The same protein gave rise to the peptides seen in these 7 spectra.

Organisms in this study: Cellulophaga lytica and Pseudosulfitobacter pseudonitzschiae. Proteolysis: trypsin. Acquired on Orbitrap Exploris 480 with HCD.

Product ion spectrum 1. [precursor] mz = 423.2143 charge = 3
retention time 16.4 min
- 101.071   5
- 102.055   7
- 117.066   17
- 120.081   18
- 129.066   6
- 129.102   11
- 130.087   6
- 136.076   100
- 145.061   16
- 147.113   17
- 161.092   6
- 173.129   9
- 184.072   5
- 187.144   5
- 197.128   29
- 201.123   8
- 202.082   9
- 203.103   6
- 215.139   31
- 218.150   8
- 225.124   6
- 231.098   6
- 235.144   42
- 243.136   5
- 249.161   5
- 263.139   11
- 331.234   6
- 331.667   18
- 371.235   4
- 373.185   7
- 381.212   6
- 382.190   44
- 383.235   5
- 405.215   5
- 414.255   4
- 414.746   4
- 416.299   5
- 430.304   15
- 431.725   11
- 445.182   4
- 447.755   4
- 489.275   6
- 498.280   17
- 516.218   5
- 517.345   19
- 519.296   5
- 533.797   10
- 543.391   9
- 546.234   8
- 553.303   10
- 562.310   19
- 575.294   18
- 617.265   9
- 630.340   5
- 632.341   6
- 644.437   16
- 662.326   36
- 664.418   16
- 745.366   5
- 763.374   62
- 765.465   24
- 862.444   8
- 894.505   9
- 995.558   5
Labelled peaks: y1 +K (147.113), y2 +A (218.150), y3 +Y (381.212), y5 +GH (575.294), y6 +S (662.326), y6++ (331.667), y7 +T (763.374), y7++ (382.190), y8 +V (862.444), y8++ (431.725), b2 +EL (243.136), y1-H2O (129.102), y1-NH3 (130.087), y2-NH3 (201.123), y7-H2O (745.366), y7-H2O++ (373.185), b2-H2O (225.124), a1 (102.055), a2 (215.139), int. YV-CO (235.144), int. YV (263.139), int. SGHY (445.182), immonium Y (136.076)
Proposed peptides: {"ELYVTSGHYAK": "90%"}
Further peaks fit a co-eluting peptide: GSGATETFTIRK, charge 3, m/z 423.23; its peaks: b2 (145.061), b3 (202.082), y3 (416.299), y4 (517.345), y5 (664.418), y6 (765.465), y7 (894.505), y8 (995.558)

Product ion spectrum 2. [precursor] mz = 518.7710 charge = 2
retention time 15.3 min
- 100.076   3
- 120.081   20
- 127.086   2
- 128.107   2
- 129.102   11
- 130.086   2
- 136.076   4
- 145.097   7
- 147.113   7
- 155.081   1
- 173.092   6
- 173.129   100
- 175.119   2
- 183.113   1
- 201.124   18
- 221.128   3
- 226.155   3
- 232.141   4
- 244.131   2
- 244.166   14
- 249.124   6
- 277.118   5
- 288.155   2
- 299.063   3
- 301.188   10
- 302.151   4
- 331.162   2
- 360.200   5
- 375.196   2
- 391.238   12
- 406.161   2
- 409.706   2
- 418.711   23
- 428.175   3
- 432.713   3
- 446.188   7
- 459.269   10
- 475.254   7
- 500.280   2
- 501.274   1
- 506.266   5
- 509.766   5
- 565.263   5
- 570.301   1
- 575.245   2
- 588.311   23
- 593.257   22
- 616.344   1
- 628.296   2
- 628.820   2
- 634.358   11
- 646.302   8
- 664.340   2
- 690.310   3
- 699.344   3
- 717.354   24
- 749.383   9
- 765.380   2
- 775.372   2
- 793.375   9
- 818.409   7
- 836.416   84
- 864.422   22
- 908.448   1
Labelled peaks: y1 +K (147.113), y2 +P (244.166), y3 +F (391.238), y4 +D (506.266), y5 +K (634.358), y6 +D (749.383), y6++ (375.196), y7 +S (836.416), y7++ (418.711), y8++ +I (475.254), b2 +SI (201.124), b3 +S (288.155), b6 +DKD (646.302), b7 +F (793.375), y1-H2O (129.102), y1-NH3 (130.086), y2-H2O (226.155), y5-H2O (616.344), y7-H2O (818.409), y7-H2O++ (409.706), b2-H2O (183.113), b6-H2O (628.296), a2 (173.129), a7 (765.380), precursor-H2O++ (509.766), int. DK (244.131), int. SDK (331.162), int. SDKD (446.188), immonium F (120.081)
Proposed peptides: {"SISDKDFPK": "99%"}
Further peaks fit a co-eluting peptide: ATFEEVQGR, charge 2, m/z 518.76; its peaks: b2 (173.092), y1 (175.119), y2 (232.141), y3 (360.200), y4 (459.269), y5 (588.311), y6 (717.354), y7 (864.422)

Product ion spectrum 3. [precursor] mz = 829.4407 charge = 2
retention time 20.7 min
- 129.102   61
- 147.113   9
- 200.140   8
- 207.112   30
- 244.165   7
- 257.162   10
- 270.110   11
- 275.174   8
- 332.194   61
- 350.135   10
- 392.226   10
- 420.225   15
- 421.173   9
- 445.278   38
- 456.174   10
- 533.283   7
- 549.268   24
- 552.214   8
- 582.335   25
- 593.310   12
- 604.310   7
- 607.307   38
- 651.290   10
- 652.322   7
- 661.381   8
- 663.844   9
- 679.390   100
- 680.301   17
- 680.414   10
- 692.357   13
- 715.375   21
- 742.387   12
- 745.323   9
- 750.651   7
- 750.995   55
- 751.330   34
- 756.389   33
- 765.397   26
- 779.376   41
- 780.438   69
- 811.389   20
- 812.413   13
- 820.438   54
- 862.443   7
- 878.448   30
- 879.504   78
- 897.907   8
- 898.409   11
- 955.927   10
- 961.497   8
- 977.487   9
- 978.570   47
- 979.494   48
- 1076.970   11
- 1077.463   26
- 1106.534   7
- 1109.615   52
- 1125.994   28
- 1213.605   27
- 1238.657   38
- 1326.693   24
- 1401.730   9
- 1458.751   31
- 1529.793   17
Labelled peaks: y1 +K (147.113), y2 +Q (275.174), y3 +G (332.194), y4 +I (445.278), y5 +H (582.335), y6 +P (679.390), y7 +T (780.438), y8 +V (879.504), y9 +V (978.570), y10 +M (1109.615), y11 +E (1238.657), y12 +Y (1401.730), y13 +G (1458.751), y14 +A (1529.793), y14++ (765.397), b2 +KA (200.140), b3 +G (257.162), b4 +Y (420.225), b5 +E (549.268), b6 +M (680.301), b7 +V (779.376), b8 +V (878.448), b9 +T (979.494), b11 +PH (1213.605), b11++ (607.307), b12 +I (1326.693), b12++ (663.844), b13++ +G (692.357), b14++ +Q (756.389), y1-H2O (129.102), precursor-H2O++ (820.438), int. GYE (350.135), int. AGYE (421.173), int. PHIGQ (533.283)
Proposed peptides: {"KAGYEMVVTPHIGQK": "99%"}

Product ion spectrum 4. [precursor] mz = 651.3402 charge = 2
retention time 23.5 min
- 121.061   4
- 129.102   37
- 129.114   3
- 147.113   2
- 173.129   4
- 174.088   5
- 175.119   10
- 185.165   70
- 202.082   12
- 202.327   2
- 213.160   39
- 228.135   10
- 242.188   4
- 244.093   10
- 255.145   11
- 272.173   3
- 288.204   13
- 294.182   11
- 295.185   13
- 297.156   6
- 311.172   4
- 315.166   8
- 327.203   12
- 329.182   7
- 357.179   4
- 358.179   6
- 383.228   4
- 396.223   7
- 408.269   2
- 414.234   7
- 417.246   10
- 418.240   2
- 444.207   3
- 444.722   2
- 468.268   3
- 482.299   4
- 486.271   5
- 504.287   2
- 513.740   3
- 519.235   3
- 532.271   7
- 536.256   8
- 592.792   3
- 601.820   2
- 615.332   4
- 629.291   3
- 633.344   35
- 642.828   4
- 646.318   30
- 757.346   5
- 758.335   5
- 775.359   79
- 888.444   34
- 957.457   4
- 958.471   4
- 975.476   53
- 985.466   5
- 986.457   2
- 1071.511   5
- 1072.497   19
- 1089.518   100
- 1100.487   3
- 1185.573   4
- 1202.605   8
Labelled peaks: y1 +R (175.119), y2 +I (288.204), y3 +E (417.246), y4 +D (532.271), y5 +N (646.318), y6 +E (775.359), y7 +L (888.444), y7++ (444.722), y8 +S (975.476), y9 +N (1089.518), y10 +L (1202.605), b2 +VL (213.160), b3 +N (327.203), b4 +S (414.234), y5-NH3 (629.291), y6-H2O (757.346), y6-NH3 (758.335), y8-H2O (957.457), y9-H2O (1071.511), y9-NH3 (1072.497), y9-H2O++ (536.256), y10-NH3 (1185.573), b4-H2O (396.223), a2 (185.165), precursor-NH3++ (642.828), int. NS-CO (174.088), int. NS (202.082), int. LN (228.135), int. EN (244.093), int. LNS-H2O (297.156), int. LNS (315.166), int. LEN (357.179), int. NSLE (444.207), immonium R (129.114)
Proposed peptides: {"VLNSLENDEIR": "99%"}

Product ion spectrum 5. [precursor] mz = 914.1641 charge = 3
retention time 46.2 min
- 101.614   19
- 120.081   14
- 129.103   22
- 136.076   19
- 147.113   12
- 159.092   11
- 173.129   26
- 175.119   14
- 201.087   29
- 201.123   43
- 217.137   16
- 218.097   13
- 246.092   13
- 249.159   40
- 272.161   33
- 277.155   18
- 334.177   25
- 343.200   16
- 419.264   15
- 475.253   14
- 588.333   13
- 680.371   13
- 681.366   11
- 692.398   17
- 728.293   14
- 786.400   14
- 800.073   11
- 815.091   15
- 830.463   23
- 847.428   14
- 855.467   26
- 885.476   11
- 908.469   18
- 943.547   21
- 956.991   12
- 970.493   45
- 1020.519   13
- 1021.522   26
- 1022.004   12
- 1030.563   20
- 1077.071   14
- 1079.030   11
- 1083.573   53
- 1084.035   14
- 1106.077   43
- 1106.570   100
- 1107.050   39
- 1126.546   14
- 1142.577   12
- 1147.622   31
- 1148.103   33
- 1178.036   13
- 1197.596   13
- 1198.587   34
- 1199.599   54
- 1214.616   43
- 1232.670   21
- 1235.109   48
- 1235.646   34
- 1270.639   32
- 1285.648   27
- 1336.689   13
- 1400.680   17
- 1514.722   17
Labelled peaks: y1 +K (147.113), y4 +EQA (475.253), y5 +L (588.333), y7 +EL (830.463), y8 +L (943.547), y10 +EY (1235.646), y11 +T (1336.689), y17++ (1030.563), y19++ +SF (1147.622), y21++ +GI (1232.670), b2 +IY (277.155), b3 +G (334.177), b6 +ISF (681.366), b18++ (1077.071), y1-H2O (129.103), y2-NH3 (201.123), a2 (249.159), immonium F (120.081), immonium Y (136.076)
Proposed peptides: {"IYGISFPKQKELTEYLELLEQAK": "99%"}
Further peaks fit a co-eluting peptide: AELNDAMLDYGFDIIK, charge 2, m/z 914.45; its peaks: b2 (201.087), y6 (692.398), y7 (855.467), y8 (970.493), y9 (1083.573), y10 (1214.616), y11 (1285.648), y12 (1400.680), y13 (1514.722)

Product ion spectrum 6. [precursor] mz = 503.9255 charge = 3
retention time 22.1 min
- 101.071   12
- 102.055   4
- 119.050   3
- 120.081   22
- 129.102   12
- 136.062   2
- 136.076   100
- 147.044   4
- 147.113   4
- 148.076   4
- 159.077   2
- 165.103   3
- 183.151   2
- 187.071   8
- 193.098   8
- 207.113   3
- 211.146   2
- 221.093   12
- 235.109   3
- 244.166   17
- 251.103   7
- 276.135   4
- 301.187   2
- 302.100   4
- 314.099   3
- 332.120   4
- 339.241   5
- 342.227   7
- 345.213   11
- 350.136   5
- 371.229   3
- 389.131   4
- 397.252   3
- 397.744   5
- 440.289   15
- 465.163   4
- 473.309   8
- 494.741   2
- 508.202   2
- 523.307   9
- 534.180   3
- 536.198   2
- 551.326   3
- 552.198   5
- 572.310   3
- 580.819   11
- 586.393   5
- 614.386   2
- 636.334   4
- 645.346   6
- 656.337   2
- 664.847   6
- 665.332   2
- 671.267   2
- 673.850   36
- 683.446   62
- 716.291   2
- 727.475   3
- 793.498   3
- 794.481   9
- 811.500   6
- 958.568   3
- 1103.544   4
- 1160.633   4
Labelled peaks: y1 +K (147.113), y2 +P (244.166), y3 +T (345.213), y4 +K (473.309), y5 +I (586.393), y6 +P (683.446), y6++ (342.227), y7 +Q (811.500), y8 +F (958.568), y9++ +S (523.307), y10 +D (1160.633), y10++ (580.819), y11++ +E (645.346), y12++ +G (673.850), b2 +YG (221.093), b3 +E (350.136), b4 +D (465.163), b5 +S (552.198), y1-H2O (129.102), y7-H2O (793.498), y7-NH3 (794.481), y7-H2O++ (397.252), y7-NH3++ (397.744), y10-NH3++ (572.310), y11-H2O++ (636.334), y12-H2O++ (664.847), b5-H2O (534.180), a2 (193.098), int. GE-CO (159.077), int. PI-CO (183.151), int. GE (187.071), int. SF-CO (207.113), int. PI (211.146), int. SF (235.109), int. FQ (276.135), int. GED (302.100), int. PIK (339.241), int. GEDS (389.131), int. PIKT (440.289), immonium Q (101.071), immonium E (102.055), immonium F (120.081), immonium Y (136.076)
Proposed peptides: {"YGEDSFQPIKTPK": "99%"}

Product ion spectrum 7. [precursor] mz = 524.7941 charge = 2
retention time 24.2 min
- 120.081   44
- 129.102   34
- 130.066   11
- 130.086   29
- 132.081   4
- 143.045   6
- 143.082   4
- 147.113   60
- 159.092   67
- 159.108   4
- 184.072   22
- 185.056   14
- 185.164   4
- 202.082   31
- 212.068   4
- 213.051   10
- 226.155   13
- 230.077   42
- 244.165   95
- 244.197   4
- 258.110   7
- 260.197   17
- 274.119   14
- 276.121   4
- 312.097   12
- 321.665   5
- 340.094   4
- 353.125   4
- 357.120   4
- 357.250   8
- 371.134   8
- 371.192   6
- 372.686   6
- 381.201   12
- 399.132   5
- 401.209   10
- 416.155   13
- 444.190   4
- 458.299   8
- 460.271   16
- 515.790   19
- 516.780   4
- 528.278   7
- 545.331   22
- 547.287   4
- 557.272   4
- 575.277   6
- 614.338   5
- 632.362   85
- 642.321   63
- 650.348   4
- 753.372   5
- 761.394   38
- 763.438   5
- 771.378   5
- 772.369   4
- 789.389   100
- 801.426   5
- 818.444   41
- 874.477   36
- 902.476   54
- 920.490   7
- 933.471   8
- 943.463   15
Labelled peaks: y1 +K (147.113), y2 +L (260.197), y5 +ENF (650.348), y6 +L (763.438), y7++ +R (460.271), b4 (528.278), b5 +N (642.321), b5++ (321.665), b6 +F (789.389), b7 +L (902.476), y1-H2O (129.102), y1-NH3 (130.086), b6-H2O (771.378), b6-NH3 (772.369), a6 (761.394), a7 (874.477), precursor-H2O++ (515.790), immonium F (120.081)
Proposed peptides: {"ERLENFLK": "99%"}
Further peaks fit a co-eluting peptide: NDWSSTLPK, charge 2, m/z 524.26; its peaks: b2 (230.077), y2 (244.165), y3 (357.250), b3 (416.155), y4 (458.299), y5 (545.331), y6 (632.362), y7 (818.444), y8 (933.471)

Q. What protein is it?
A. Threonine--tRNA ligase (thrS, F0RHF8, Cellulophaga lytica).

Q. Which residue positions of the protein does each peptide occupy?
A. SISDKDFPK (113-121), IYGISFPKQKELTEYLELLEQAK (218-240), ERLENFLK (276-283), KAGYEMVVTPHIGQK (288-302), ELYVTSGHYAK (303-313), YGEDSFQPIKTPK (314-326), VLNSLENDEIR (566-576).

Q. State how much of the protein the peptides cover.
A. 90 of 647 residues, which is 14%.